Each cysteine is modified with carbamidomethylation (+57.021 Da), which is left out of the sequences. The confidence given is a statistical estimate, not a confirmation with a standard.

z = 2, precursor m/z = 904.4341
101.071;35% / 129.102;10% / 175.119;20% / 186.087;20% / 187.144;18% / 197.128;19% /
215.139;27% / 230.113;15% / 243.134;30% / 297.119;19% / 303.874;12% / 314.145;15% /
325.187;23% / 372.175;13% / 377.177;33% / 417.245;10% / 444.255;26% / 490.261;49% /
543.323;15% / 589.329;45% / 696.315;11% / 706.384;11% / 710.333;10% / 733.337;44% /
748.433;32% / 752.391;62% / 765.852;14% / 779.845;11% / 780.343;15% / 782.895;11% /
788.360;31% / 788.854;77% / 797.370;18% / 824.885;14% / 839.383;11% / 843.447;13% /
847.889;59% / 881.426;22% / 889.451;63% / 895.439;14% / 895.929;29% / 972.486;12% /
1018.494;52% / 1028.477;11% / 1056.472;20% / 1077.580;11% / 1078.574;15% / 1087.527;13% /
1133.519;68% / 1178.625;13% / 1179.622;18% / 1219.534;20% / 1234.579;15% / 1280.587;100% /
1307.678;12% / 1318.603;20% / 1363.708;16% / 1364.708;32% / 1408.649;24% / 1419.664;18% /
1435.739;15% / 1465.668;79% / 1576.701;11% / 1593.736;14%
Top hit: ITQGQFDEHYVLS(+27.99)SR
Posterior probability: 45%
Other candidates: ITQGQFDEHYVLSS(+27.99)R (45%)
The peaks do not settle the modification site.
Precursor neutral mass: 1806.854 Da
What each peak is (first sequence):
101.071;35% Q immonium / 129.102;10% none / 175.119;20% y1 / 186.087;20% internal QG / 187.144;18% a2 / 197.128;19% b2-H2O /
215.139;27% b2 / 230.113;15% internal TQ / 243.134;30% none / 297.119;19% none / 303.874;12% none / 314.145;15% internal QGQ /
325.187;23% b3-H2O / 372.175;13% none / 377.177;33% y3 / 417.245;10% none / 444.255;26% none / 490.261;49% y4 /
543.323;15% none / 589.329;45% y5 / 696.315;11% y11-NH3++ / 706.384;11% none / 710.333;10% none / 733.337;44% y12++ /
748.433;32% none / 752.391;62% y6 / 765.852;14% none / 779.845;11% none / 780.343;15% none / 782.895;11% none /
788.360;31% y13-H2O++ / 788.854;77% y13-NH3++ / 797.370;18% y13++ / 824.885;14% none / 839.383;11% y14-NH3++ / 843.447;13% none /
847.889;59% y14++ / 881.426;22% none / 889.451;63% y7 / 895.439;14% none / 895.929;29% none / 972.486;12% none /
1018.494;52% y8 / 1028.477;11% a9 / 1056.472;20% b9 / 1077.580;11% none / 1078.574;15% none / 1087.527;13% none /
1133.519;68% y9 / 1178.625;13% none / 1179.622;18% none / 1219.534;20% b10 / 1234.579;15% none / 1280.587;100% y10 /
1307.678;12% none / 1318.603;20% b11 / 1363.708;16% none / 1364.708;32% none / 1408.649;24% y11 / 1419.664;18% none /
1435.739;15% none / 1465.668;79% y12 / 1576.701;11% y13-NH3 / 1593.736;14% y13

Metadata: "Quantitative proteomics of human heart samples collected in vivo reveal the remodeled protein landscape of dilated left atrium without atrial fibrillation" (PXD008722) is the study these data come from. Sample organism: Homo sapiens. Recorded for this sample: material: right atrium biopsy; clinical group: mitral valve regurgitation; fraction: 12. Protein cleavage by trypsin. Instrument and fragmentation method: Q Exactive, HCD.